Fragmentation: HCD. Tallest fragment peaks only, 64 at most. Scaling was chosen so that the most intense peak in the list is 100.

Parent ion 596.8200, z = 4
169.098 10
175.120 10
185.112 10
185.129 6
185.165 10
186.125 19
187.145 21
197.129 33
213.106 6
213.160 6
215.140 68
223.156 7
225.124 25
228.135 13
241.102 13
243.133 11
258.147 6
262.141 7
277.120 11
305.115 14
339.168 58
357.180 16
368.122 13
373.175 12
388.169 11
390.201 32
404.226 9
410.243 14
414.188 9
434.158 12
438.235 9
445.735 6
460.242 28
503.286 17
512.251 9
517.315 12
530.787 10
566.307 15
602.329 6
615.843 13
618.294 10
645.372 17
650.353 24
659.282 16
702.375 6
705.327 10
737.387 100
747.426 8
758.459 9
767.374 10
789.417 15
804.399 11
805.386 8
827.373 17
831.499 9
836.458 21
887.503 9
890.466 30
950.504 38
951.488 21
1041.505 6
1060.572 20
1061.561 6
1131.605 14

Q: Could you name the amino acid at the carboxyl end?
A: Lysine (K).

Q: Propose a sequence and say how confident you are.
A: YKHDDPALTLVAGLTSNKPTDK
ID confidence: almost certain, 99%

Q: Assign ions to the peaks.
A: 228.135 = internal VAG, 262.141 = y2, 368.122 = internal HDD, 414.188 = b7(2+), 445.735 = y8(2+), 460.242 = y4, 512.251 = b9-H2O(2+), 530.787 = y10(2+), 566.307 = y11(2+), 615.843 = y12(2+), 659.282 = b5, 702.375 = y6, 789.417 = y7, 827.373 = b7, 890.466 = y8, 1041.505 = b9, 1060.572 = y10, 1131.605 = y11

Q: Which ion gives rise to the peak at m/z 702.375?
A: What appears at m/z 702.375 is y6, namely the last 6 residues (NKPTDK), charge 1+.